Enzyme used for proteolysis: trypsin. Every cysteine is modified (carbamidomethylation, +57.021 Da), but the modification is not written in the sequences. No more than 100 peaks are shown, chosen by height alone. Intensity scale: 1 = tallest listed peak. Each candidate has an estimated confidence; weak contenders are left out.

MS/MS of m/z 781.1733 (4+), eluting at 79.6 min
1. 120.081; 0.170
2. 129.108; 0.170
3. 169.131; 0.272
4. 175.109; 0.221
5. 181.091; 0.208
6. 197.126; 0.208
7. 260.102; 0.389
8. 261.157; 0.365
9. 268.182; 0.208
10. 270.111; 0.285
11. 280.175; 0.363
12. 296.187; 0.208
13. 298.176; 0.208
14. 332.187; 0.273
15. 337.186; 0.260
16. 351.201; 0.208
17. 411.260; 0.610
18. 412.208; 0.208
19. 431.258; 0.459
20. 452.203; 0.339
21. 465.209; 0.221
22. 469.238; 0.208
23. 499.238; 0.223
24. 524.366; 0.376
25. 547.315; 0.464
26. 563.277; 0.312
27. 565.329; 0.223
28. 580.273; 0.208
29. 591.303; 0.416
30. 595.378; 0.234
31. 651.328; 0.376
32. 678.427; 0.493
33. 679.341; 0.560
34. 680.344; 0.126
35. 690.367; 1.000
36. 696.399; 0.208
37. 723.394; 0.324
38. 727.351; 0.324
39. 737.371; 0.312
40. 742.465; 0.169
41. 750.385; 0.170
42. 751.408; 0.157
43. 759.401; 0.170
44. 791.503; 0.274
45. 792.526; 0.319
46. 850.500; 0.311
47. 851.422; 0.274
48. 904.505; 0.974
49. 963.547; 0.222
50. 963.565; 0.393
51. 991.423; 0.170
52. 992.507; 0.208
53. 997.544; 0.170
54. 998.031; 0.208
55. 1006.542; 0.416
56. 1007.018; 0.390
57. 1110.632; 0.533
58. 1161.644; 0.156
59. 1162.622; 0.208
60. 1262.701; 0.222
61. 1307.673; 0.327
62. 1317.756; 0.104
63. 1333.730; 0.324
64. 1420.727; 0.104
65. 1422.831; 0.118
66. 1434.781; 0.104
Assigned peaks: 261.157 y2; 332.187 y3; 431.258 y4; 591.303 y5; 690.367 y6; 904.505 y8; 1161.644 y11; 1262.701 y12; 1333.730 y13; 1006.542 y20^2; 270.111 b3; 737.371 b8; 963.547 b10; 1110.632 b11; 997.544 y20-18^2; 998.031 y20-17^2; 120.081 Imm-F
Peptide call: GDPVAPTVLIFPPAADQVATGTVTIVCVANK, probability 0.90
Modifications: only the fixed ones | Elemental formula: C140H229N35O43S | Calculated monoisotopic mass: 3120.6529 Da | Explained intensity: 33% | Cleavages seen: 13 of 30 | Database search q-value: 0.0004 | Order not shown by the fragments: G1-P3, V4-V8, P12-V18, G21-V23, T24-I25, N30-K31